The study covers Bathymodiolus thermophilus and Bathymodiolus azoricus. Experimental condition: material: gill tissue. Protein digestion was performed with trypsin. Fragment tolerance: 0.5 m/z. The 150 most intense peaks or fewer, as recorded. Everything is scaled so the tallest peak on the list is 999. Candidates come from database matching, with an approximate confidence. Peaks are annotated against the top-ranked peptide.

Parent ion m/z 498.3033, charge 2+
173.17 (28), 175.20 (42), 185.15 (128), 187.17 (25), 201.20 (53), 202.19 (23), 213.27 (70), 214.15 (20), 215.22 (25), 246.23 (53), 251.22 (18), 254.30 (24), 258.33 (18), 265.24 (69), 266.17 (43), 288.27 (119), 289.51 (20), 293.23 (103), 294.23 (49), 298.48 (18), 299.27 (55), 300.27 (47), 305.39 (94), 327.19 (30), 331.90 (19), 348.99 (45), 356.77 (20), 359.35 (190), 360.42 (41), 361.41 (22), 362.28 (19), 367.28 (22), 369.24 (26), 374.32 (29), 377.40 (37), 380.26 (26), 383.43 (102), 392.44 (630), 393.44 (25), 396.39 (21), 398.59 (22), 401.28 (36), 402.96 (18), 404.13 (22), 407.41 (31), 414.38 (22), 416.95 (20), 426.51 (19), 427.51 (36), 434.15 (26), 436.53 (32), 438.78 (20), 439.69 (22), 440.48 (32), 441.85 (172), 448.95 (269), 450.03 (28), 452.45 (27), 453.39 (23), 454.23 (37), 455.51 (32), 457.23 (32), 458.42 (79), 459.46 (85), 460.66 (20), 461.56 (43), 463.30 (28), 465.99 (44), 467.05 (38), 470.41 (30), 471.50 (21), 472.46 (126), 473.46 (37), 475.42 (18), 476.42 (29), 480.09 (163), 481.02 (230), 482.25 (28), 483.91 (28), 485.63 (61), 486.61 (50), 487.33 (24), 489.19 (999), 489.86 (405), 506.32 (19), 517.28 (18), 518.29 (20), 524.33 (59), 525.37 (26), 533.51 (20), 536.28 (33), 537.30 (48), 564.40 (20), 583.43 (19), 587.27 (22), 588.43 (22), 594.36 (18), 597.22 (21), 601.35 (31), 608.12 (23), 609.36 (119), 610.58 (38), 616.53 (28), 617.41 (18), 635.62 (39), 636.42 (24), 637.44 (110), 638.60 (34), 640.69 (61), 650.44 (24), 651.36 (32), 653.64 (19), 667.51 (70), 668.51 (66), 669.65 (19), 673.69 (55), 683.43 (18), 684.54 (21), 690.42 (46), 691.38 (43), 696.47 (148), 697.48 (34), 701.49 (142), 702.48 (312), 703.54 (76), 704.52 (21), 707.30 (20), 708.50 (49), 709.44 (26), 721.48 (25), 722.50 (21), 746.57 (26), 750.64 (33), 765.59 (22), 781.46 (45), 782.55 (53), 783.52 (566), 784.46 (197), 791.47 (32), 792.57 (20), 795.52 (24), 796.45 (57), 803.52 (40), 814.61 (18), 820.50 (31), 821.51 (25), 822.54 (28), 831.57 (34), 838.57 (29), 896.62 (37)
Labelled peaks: y1 (175.20), a2 (185.15), b2 (213.27), y2 (246.23), y5^2 (305.39), y3 (359.35), y3 M+1 (360.42), b4-18 (369.24), y7-18^2 (383.43), y7^2 (392.44), y8^2 (448.95), y4 (472.46), y4 M+1 (473.46), precursor-18^2 (489.19), b5 (524.33), b5 M+1 (525.37), y5 (609.36), b6 (637.44), b6 M+1 (638.60), y6 (696.47), y6 M+1 (697.48), y7 (783.52), y7 M+1 (784.46), b8-18 (803.52), y8 (896.62)
Likeliest peptide: VLSSHLLAR
Probability correct: 0.99
Could also be: none found
Chemical formula: C44H78N14O12
Cleavages seen: 8 of 8
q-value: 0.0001
Residues whose order the peaks leave open: none